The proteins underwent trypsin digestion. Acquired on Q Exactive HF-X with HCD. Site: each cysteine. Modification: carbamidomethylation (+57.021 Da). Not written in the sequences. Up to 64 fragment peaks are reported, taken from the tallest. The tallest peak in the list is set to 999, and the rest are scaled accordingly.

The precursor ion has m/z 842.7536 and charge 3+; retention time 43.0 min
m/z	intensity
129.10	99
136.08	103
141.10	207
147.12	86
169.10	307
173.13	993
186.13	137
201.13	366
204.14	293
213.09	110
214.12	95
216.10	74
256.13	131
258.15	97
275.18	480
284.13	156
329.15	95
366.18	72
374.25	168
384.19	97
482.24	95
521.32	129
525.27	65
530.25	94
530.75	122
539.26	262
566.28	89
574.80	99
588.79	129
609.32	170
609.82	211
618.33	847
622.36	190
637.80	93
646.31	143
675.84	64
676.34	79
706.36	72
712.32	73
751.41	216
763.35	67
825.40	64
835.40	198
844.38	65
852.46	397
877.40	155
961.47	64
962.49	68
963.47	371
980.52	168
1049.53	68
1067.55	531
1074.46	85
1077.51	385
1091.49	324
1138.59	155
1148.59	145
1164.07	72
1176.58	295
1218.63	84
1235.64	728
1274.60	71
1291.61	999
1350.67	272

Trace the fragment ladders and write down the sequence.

The precursor at m/z 842.7536 with charge 3+ has a neutral mass of 2525.239 Da.

y series (read from the C-terminus; start 19.018, water plus a proton):
y1 147.12: +128.10 = K
y2 204.14: +57.02 = G
y3 275.18: +71.04 = A
y4 374.25: +99.07 = V
y5 521.32: +147.07 = F
y6 622.36: +101.04 = T
y7 751.41: +129.05 = E
y8 852.46: +101.05 = T
y9 980.52: +128.06 = Q
y10 1067.55: +87.03 = S
y11 1138.59: +71.04 = A
y12 1235.64: +97.05 = P
y13 1350.67: +115.03 = D
The last y ion falls 1175.58 short of MH+, which corresponds to a gap, left open

b series, N-terminal end first, starting from the mass of a proton (1.007):
b2 201.13: +200.12 = maybe L/I + S, or T + V; order not shown
b3 258.15: +57.02 = G
b 706.36: +448.21 = a gap, left open
b 835.40: +129.04 = E
b 963.47: +128.07 = Q
b 1077.51: +114.04 = N
b 1176.58: +99.07 = V
b 1291.61: +115.03 = D

Together the steps give (200.12 Da)G(448.21 Da)EQNVDPASQTETFVAGK, with each open stretch written as its mass.

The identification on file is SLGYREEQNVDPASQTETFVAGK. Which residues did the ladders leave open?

SL accounts for the 200.12 gap (calc. 200.116).
YRE accounts for the 448.21 gap (calc. 448.207).
Calculated mass 2525.203 Da; observed 2525.239 Da.

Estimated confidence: confident
Peaks accounted for: 129.10 is y1-H2O, 136.08 is imm. Y, 141.10 is PA-CO internal, 147.12 is y1, 169.10 is PA internal, 173.13 is a2, 186.13 is y2-H2O, 201.13 is b2, 204.14 is y2, 213.09 is DP internal, 214.12 is NV internal, 216.10 is SQ internal, 256.13 is PAS internal, 258.15 is b3, 275.18 is y3, 284.13 is DPA internal, 329.15 is NVD internal, 374.25 is y4, 384.19 is PASQ internal, 482.24 is b8²⁺, 521.32 is y5, 525.27 is y10-H2O²⁺, 530.25 is b9-H2O²⁺, 530.75 is b9-NH3²⁺, 539.26 is b9²⁺, 588.79 is b10²⁺, 609.32 is y12-H2O²⁺, 609.82 is y12-H2O²⁺+i, 618.33 is y12²⁺, 622.36 is y6, 637.80 is b11-NH3²⁺, 646.31 is b11²⁺, 675.84 is y13²⁺, 676.34 is y13²⁺+i, 706.36 is b6, 751.41 is y7, 835.40 is b7, 852.46 is y8, 963.47 is b8, 980.52 is y9, 1049.53 is y10-H2O, 1067.55 is y10, 1077.51 is b9, 1138.59 is y11, 1148.59 is a10, 1176.58 is b10, 1235.64 is y12, 1291.61 is b11, 1350.67 is y13